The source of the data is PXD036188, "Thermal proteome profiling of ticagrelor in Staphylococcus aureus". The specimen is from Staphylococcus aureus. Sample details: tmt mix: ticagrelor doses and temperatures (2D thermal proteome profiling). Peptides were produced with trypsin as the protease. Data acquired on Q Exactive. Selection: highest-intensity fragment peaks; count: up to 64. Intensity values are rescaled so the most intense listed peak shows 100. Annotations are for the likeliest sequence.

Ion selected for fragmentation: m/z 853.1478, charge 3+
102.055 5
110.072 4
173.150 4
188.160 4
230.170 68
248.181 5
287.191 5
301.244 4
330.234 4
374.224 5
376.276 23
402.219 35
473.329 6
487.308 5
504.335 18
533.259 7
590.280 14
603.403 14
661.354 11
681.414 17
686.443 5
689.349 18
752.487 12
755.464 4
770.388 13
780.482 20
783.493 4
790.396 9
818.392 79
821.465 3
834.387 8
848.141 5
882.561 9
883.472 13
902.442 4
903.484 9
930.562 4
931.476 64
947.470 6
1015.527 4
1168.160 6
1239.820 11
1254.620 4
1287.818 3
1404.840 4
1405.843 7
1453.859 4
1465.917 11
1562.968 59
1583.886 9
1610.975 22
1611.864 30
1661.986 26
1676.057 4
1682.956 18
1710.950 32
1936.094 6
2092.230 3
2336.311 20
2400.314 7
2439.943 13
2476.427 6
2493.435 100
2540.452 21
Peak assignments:
ion	m/z
E immonium	102.055
cleaved tag	230.170
b1	287.191
a2	374.224
y1	376.276
b2	402.219
y2-NH3	487.308
y2	504.335
b3	533.259
b4	590.280
y3	603.403
a5	661.354
int. PPEK[TMT6plex]	681.414
y4-CH4SO	686.443
b5	689.349
int. PPEK[TMT6plex]V	780.482
y5-CH4SO	783.493
a6	790.396
b6	818.392
y6-CH4SO	882.561
a7	903.484
b7	931.476
y7-CH4SO	1239.820
b10	1254.620
y9-CH4SO	1465.917
y10-CH4SO	1562.968
y11-CH4SO	1676.057
a12	1682.956
b12	1710.950
y15-CH4SO	2092.230
Top candidate: [TMT6plex]-GDMGVEIPPEK[TMT6plex]VPM[Oxidation]VQK[TMT6plex]
Confidence: 99%
Runners-up: nothing close
Precursor error: -1.9 ppm; Taxon: Staphylococcus aureus; Precursor neutral mass: 2556.422 Da; Order not fixed by the main ion series: P8-E10, K11-V12, P13-M14